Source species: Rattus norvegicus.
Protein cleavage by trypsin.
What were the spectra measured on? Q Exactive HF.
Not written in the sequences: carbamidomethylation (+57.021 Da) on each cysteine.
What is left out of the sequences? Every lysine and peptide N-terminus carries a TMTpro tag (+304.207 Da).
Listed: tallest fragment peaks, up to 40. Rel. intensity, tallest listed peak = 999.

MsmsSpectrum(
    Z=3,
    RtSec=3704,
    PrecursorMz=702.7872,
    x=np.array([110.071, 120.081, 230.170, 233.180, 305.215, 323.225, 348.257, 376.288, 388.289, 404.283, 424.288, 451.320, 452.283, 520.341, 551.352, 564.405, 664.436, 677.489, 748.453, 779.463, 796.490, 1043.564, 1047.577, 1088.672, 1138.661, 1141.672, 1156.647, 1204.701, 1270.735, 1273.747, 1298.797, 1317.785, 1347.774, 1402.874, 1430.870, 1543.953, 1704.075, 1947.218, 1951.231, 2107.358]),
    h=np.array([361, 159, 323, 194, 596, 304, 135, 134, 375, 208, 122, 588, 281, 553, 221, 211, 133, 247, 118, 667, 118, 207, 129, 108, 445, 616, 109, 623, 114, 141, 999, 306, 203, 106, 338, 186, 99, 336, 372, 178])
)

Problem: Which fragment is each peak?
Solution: 451.320: y1, 564.405: y2, 677.489: y3, 404.283: b1, 1088.672: b4, 376.288: a1, 110.071: imm. H, 305.215: tag ion

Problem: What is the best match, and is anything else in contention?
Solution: VHKDDLILLK
P(correct): 99%